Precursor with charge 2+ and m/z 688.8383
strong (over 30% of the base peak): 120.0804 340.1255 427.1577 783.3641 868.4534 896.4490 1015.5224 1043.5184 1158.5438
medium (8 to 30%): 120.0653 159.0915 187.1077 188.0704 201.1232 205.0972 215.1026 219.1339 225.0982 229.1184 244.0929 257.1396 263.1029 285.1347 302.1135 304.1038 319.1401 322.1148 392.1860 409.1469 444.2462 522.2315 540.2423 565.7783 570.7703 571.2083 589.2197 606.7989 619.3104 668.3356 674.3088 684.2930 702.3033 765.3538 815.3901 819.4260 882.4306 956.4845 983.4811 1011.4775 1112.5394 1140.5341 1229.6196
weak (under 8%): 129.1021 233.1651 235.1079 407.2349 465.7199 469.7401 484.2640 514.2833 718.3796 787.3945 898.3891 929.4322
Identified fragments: y1 (120.0653), imm(F) (120.0804), int. DV-CO (187.1077), y2-H2O (201.1232), int. DV (215.1026), y2 (219.1339), int. SH (225.0982), int. DI (229.1184), int. FD-CO (235.1079), int. FD (263.1029), b3-H2O (322.1148), b3 (340.1255), b7²⁺ (392.1860), b4-H2O (409.1469), b4 (427.1577), int. SLKD (444.2462), b5-H2O (522.2315), b5 (540.2423), b10-H2O²⁺ (570.7703), b6 (668.3356), b7-H2O (765.3538), b7 (783.3641), y7-H2O (819.4260), a8 (868.4534), b8 (896.4490), a9 (1015.5224), b9 (1043.5184), b10-H2O (1140.5341), b10 (1158.5438)
Matches: {"DSHSLKDIFDVT": "almost certain"}
Formula: C60H93N15O22
Theoretical neutral mass: 1375.6620 Da
Precursor error: +0.1 ppm
Intensity explained: 64%
Backbone bonds with an ion: 9 of 11
Protein: ATP-dependent RNA helicase (B0511.6, O61815)
Protein positions: 480-491

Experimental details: The sample is from Caenorhabditis elegans. Recorded for this sample: strain: syp-4::ha(ie29); gfp::cosa-1(meIs8); genotype: HA-tagged SYP-4, GFP-tagged COSA-1; material: meiotic nuclei from germline; time: young adult (48 hours after L1); medium: peptone-enriched nematode growth medium with E. coli OP50; treatment: bait: anti-HA antibody (SYP-4::HA); extract: anti-HA immunoprecipitation, in-gel digestion. Protease for the digest: chymotrypsin.